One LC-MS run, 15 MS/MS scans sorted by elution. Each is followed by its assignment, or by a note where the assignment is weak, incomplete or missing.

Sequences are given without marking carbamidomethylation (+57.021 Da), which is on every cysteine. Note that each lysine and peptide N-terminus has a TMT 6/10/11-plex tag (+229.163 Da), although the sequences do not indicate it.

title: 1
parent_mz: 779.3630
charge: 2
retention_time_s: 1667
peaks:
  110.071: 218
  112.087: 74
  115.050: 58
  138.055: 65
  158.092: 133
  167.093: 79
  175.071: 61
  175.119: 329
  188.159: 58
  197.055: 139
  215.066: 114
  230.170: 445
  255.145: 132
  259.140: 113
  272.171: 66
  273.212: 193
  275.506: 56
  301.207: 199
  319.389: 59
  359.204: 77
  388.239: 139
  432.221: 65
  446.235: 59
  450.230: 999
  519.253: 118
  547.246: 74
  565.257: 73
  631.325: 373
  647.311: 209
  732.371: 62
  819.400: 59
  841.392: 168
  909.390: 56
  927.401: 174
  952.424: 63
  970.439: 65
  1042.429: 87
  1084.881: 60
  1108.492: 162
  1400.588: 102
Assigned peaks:
175.119,y1
450.230,y4
565.257,y5
927.401,y9
1042.429,y10
301.207,b1
388.239,b2
631.325,b4
732.371,b5
819.400,b6
1108.492,b9
158.092,y1-NH3
259.140,y2-NH3
432.221,y4-H2O
547.246,y5-H2O
909.390,y9-H2O
273.212,a1
175.071,int SS
112.087,imm(R-NH3)
230.170,tag ion
Best candidate: ASQN(deam)TSSSN(deam)SSTR
Reliability: very strong
Other candidates: nothing close
Intensity explained: 66%
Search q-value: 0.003
Observed mass: 1556.711 Da

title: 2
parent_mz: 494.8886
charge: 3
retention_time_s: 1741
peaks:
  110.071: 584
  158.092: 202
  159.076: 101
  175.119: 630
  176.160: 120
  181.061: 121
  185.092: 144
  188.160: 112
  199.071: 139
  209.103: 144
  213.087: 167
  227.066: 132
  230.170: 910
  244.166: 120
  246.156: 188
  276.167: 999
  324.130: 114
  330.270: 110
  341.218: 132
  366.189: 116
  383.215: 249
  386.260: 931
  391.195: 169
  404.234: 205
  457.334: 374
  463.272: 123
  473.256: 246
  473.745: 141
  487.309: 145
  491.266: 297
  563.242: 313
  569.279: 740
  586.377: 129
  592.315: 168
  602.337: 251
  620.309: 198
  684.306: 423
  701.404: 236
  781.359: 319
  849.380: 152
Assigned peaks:
175.119,y1
276.167,y2
391.195,y3
563.242,y5
404.234,b2
491.266,b3
620.309,b4
849.380,b7
158.092,y1-NH3
473.256,b3-H2O
463.272,a3
592.315,a4
230.170,tag ion
Best candidate: SSSEGGDAGN(deam)DTR
Reliability: very strong
Other candidates: nothing close
Intensity explained: 42%
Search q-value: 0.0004
Observed mass: 1481.644 Da

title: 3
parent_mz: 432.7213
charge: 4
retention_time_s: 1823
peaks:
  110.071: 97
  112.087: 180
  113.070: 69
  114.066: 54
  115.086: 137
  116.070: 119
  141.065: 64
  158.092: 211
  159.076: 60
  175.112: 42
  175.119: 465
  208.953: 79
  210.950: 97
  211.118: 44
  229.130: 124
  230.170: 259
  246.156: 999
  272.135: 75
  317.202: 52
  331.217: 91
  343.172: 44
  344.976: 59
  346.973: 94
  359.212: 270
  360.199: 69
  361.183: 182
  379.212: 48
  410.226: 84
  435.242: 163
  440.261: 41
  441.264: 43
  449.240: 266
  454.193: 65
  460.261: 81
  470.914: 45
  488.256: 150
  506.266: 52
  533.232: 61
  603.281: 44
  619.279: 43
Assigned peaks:
175.119,y1
246.156,y2
361.183,y3
533.232,y5
359.212,b1
488.256,b2
158.092,y1-NH3
229.130,y2-NH3
343.172,y3-H2O
449.240,b5-NH3++
331.217,a1
460.261,a2
454.193,int PPSGD
112.087,imm(R-NH3)
230.170,tag ion
Best candidate: EENRRPPSGDN(deam)AR
Reliability: moderate
Other candidates: EEN(deam)RRPPSGDNAR (very weak)
Same sequence; the site is what is uncertain.
Observed mass: 1726.856 Da

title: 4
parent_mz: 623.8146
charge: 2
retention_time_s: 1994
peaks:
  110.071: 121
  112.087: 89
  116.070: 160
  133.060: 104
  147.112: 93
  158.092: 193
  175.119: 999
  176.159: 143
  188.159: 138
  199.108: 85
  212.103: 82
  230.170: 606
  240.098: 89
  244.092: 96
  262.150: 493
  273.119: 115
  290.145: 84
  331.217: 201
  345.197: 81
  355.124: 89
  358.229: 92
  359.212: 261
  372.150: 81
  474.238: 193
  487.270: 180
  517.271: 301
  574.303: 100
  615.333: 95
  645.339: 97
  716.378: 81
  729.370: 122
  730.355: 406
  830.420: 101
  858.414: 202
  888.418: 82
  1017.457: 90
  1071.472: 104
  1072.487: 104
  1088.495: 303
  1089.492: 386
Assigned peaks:
175.119,y1
290.145,y2
517.271,y4
888.418,y7
359.212,b1
487.270,b2
615.333,b3
730.355,b4
858.414,b5
158.092,y1-NH3
273.119,y2-NH3
331.217,a1
830.420,a5
244.092,int QD
372.150,int QQD
112.087,imm(R-NH3)
230.170,tag ion
Best candidate: Q(deam)QQDQVDR
Reliability: strong
Other candidates: QQ(deam)QDQVDR (very weak)
Same sequence; the site is what is uncertain.
Intensity explained: 55%
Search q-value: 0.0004
Observed mass: 1245.615 Da

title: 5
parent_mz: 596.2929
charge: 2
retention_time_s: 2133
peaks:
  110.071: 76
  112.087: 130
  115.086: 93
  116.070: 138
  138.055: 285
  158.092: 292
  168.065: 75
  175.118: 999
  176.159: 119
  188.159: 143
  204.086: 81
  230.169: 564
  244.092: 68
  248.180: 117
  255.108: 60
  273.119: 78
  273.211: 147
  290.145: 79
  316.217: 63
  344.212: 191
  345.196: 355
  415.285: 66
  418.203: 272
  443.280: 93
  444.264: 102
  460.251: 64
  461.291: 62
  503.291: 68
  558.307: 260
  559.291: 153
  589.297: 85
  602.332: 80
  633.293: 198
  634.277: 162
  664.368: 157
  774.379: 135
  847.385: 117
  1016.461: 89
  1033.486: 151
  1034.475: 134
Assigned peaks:
175.118,y1
290.145,y2
418.203,y3
633.293,y5
847.385,y7
345.196,b1
444.264,b2
559.291,b3
774.379,b5
158.092,y1-NH3
273.119,y2-NH3
244.092,int QD
112.087,imm(R-NH3)
230.169,tag ion
Best candidate: N(deam)VDTNQDR
Reliability: moderate
Other candidates: NVDTN(deam)QDR (very weak)
Same sequence; the site is what is uncertain.
Observed mass: 1190.571 Da

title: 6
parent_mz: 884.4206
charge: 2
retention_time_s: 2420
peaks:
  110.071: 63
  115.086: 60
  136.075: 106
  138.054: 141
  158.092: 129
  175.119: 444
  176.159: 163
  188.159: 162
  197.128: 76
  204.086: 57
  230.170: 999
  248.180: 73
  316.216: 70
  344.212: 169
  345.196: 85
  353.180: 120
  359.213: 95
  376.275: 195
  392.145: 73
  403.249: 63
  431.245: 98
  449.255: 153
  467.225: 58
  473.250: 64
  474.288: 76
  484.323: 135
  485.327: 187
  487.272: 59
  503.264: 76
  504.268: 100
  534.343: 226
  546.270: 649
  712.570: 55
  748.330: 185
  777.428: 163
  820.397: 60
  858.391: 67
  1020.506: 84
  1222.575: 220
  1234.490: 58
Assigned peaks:
376.275,y1
534.343,y3
777.428,y6
1020.506,y9
1222.575,y11
344.212,b1
431.245,b2
546.270,b3
748.330,b5
1234.490,b11
316.216,a1
403.249,a2
230.170,tag ion
Best candidate: NSN(deam)SDGGEGGEGTK
Reliability: very strong
Other candidates: nothing close
Intensity explained: 52%
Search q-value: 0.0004
Observed mass: 1766.827 Da

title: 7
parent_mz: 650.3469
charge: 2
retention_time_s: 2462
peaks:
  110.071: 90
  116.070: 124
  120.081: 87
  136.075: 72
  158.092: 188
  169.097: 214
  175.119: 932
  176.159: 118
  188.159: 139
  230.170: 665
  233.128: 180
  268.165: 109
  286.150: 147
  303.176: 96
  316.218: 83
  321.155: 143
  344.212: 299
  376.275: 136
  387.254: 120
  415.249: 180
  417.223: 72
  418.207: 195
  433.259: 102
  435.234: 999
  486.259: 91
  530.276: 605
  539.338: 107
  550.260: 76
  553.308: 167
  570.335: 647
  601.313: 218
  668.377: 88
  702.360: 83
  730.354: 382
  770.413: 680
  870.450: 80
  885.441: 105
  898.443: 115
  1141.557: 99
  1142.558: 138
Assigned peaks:
175.119,y1
303.176,y2
570.335,y5
770.413,y7
885.441,y8
344.212,b1
415.249,b2
530.276,b3
601.313,b4
730.354,b5
898.443,b7
158.092,y1-NH3
286.150,y2-NH3
553.308,y5-NH3
316.218,a1
387.254,a2
702.360,a5
870.450,a7
169.097,int PA
268.165,int PAV
230.170,tag ion
Best candidate: NAN(deam)AEPAVQR
Reliability: very strong
Other candidates: nothing close
Intensity explained: 67%
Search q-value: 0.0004
Observed mass: 1298.679 Da

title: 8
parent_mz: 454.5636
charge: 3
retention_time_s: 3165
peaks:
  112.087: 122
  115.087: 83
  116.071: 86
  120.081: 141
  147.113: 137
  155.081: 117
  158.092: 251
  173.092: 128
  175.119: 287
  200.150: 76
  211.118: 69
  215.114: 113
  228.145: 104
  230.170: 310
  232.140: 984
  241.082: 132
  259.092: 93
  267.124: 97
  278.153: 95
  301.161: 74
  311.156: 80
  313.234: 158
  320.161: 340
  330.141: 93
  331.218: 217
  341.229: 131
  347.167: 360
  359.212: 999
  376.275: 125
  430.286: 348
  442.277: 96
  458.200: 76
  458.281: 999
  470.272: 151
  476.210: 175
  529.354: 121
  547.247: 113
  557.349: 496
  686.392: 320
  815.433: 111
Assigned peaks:
175.119,y1
232.140,y2
347.167,y3
476.210,y4
547.247,y5
359.212,b1
458.281,b2
557.349,b3
686.392,b4
815.433,b5
158.092,y1-NH3
215.114,y2-NH3
330.141,y3-NH3
458.200,y4-H2O
331.218,a1
430.286,a2
529.354,a3
241.082,int EE-H2O
259.092,int EE
112.087,imm(R-NH3)
230.170,tag ion
Best candidate: EVVEEAEN(deam)GR
Reliability: very strong
Other candidates: nothing close
Intensity explained: 75%
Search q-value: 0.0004
Observed mass: 1360.669 Da

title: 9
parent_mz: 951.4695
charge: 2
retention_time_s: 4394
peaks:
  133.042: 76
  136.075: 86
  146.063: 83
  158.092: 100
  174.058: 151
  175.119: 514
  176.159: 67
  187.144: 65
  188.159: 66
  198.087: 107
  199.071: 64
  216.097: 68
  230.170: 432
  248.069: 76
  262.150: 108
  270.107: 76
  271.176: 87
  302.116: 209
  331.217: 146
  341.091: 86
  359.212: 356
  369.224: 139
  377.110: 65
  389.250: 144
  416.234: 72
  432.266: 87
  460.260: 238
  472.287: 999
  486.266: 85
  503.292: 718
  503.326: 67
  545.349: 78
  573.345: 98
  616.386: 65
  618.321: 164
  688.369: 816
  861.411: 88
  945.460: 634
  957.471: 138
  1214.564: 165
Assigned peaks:
175.119,y1
389.250,y3
503.292,y4
618.321,y5
945.460,y8
1214.564,y11
359.212,b1
460.260,b2
573.345,b3
688.369,b4
957.471,b7
158.092,y1-NH3
271.176,y2-NH3
486.266,y4-NH3
331.217,a1
432.266,a2
545.349,a3
198.087,int NT-H2O
216.097,int NT
270.107,int DPG
230.170,tag ion
Best candidate: ETLDPGDPETN(deam)NTIR
Reliability: very strong
Other candidates: nothing close
Intensity explained: 67%
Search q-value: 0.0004
Observed mass: 1900.924 Da

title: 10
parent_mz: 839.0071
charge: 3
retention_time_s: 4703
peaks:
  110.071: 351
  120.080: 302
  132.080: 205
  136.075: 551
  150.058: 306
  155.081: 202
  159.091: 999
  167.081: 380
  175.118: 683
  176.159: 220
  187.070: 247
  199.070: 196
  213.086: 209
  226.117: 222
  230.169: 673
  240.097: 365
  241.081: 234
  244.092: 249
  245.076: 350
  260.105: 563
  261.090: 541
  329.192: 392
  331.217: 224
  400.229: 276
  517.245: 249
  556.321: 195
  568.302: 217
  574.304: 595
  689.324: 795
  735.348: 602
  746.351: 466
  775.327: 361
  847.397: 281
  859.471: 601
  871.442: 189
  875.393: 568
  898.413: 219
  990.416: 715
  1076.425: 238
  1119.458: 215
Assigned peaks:
150.058,y1
331.217,b1
574.304,b3
689.324,b4
746.351,b5
875.393,b6
990.416,b7
1119.458,b8
260.105,y2-H2O
261.090,y2-NH3
847.397,a6
159.091,imm(W)
230.169,tag ion
Best candidate: TQDDGEDENN(deam)TWN(deam)GNSTQQM
Reliability: very weak
Other candidates: TQDDGEDENNTWN(deam)GN(deam)STQQM (very weak); TQDDGEDEN(deam)NTWN(deam)GNSTQQM (very weak)
Same sequence; the site is what is uncertain.
Observed mass: 2513.999 Da

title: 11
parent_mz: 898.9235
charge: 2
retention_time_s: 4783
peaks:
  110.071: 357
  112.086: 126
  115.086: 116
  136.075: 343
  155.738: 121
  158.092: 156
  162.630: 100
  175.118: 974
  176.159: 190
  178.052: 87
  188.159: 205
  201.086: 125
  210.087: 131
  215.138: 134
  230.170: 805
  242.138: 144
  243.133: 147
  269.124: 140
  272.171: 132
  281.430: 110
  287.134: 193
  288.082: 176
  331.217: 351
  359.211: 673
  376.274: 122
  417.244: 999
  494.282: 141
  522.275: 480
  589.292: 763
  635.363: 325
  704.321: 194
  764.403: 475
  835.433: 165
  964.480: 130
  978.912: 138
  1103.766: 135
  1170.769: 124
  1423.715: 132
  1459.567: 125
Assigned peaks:
175.118,y1
417.244,y3
589.292,y5
704.321,y6
359.211,b1
522.275,b2
635.363,b3
764.403,b4
835.433,b5
964.480,b6
158.092,y1-NH3
287.134,y2-NH3
331.217,a1
494.282,a2
201.086,int EA
215.138,int LE-CO
243.133,int LE
288.082,int N(deam)GD
112.086,imm(R-NH3)
136.075,imm(Y)
230.170,tag ion
Best candidate: EYLEAEEN(deam)GDLER
Reliability: strong
Other candidates: nothing close
Intensity explained: 75%
Observed mass: 1795.832 Da

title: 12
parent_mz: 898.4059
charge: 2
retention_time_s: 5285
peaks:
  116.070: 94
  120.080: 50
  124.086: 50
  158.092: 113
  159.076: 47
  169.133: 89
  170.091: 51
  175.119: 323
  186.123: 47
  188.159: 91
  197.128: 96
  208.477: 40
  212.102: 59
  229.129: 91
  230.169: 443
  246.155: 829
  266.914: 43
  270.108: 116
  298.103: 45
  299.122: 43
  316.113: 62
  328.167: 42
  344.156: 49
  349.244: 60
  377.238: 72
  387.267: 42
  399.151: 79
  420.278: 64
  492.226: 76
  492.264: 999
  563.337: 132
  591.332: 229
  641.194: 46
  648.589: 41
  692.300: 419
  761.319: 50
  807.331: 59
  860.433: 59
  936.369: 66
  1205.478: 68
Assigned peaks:
175.119,y1
246.155,y2
492.226,y4
692.300,y6
807.331,y7
936.369,y8
1205.478,y11
377.238,b1
492.264,b2
591.332,b3
860.433,b6
158.092,y1-NH3
229.129,y2-NH3
344.156,y3-NH3
349.244,a1
563.337,a3
169.133,int VP-CO
197.128,int VP
270.108,int PGD
298.103,int EN(deam)A-H2O
316.113,int EN(deam)A
399.151,int PGDE
120.080,imm(F)
230.169,tag ion
Best candidate: FDVPGDEN(deam)AEMDAR
Reliability: very strong
Other candidates: nothing close
Intensity explained: 84%
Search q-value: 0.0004
Observed mass: 1794.797 Da

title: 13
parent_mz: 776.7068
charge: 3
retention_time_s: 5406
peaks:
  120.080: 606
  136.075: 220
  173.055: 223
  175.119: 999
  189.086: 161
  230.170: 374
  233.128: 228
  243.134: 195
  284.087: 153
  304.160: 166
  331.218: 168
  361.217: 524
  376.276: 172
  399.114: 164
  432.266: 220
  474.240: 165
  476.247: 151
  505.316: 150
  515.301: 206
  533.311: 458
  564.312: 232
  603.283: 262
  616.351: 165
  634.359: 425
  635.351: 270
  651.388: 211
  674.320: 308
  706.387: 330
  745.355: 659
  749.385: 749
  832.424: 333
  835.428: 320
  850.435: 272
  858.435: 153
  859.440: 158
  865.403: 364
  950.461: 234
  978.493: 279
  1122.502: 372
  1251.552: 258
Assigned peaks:
175.119,y1
304.160,y2
564.312,y4
635.351,y5
706.387,y6
835.428,y7
950.461,y8
1122.502,y10
1251.552,y11
331.218,b1
432.266,b2
533.311,b3
634.359,b4
749.385,b5
850.435,b6
978.493,b7
515.301,b3-H2O
616.351,b4-H2O
832.424,b6-H2O
505.316,a3
173.055,int GD
243.134,int LE
120.080,imm(F)
230.170,tag ion
Best candidate: TTTTN(deam)TQVEGDDEAAFLER
Reliability: very strong
Other candidates: nothing close
Intensity explained: 66%
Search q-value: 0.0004
Observed mass: 2327.099 Da

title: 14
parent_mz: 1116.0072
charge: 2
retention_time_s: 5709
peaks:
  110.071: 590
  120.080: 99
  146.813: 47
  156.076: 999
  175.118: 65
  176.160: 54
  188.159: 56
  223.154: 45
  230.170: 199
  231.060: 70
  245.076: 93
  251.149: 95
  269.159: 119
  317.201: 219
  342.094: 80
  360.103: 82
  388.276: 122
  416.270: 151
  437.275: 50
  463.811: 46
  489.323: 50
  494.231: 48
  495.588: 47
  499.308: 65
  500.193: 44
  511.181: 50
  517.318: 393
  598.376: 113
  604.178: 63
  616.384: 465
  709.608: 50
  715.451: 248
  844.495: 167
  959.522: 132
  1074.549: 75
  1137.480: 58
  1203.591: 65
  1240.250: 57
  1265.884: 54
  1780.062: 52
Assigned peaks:
156.076,y1
269.159,y2
317.201,b1
416.270,b2
517.318,b3
616.384,b4
715.451,b5
844.495,b6
959.522,b7
1074.549,b8
1203.591,b9
251.149,y2-H2O
499.308,b3-H2O
598.376,b4-H2O
388.276,a2
489.323,a3
231.060,int DD
245.076,int ED
342.094,int EDD-H2O
360.103,int EDD
110.071,imm(H)
230.170,tag ion
Best candidate: SVTVVEDDEDEDGDDLLH
Reliability: very strong
Other candidates: nothing close
Intensity explained: 82%
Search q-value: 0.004
Observed mass: 2230.000 Da
Peptide ends: one end was not made by the enzyme

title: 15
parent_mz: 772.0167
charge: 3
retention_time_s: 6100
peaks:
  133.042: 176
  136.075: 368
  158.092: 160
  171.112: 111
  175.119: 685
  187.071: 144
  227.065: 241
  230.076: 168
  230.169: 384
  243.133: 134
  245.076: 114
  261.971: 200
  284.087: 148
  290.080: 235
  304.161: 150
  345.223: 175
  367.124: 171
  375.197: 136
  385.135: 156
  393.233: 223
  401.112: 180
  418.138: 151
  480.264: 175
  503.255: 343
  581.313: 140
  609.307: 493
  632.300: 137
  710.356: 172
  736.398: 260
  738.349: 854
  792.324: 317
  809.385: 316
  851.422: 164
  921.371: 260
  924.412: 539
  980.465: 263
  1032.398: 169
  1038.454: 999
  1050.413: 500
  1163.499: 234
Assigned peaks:
175.119,y1
304.161,y2
375.197,y3
503.255,y4
632.300,y5
792.324,y6
921.371,y7
1050.413,y8
1163.499,y9
393.233,b1
480.264,b2
609.307,b3
738.349,b4
809.385,b5
924.412,b6
1038.454,b7
158.092,y1-NH3
1032.398,y8-H2O
581.313,a3
710.356,a4
187.071,int AN(deam)
230.076,int N(deam)N
243.133,int IE
290.080,int EC
418.138,int CEQ
133.042,imm(C(cam))
136.075,imm(Y)
230.169,tag ion
Best candidate: YSEEAN(deam)NLIEECEQAER
Reliability: strong
Other candidates: nothing close
Intensity explained: 80%
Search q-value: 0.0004
Observed mass: 2313.028 Da

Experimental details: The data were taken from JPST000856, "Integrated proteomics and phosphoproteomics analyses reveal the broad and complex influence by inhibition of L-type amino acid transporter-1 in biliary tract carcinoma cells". Taxon: Homo sapiens. Experimental condition: strain: KKU-100; material: biliary tract cancer cells; extract: whole proteome. The peptides come from proteins digested with trypsin. MS instrument: Q Exactive.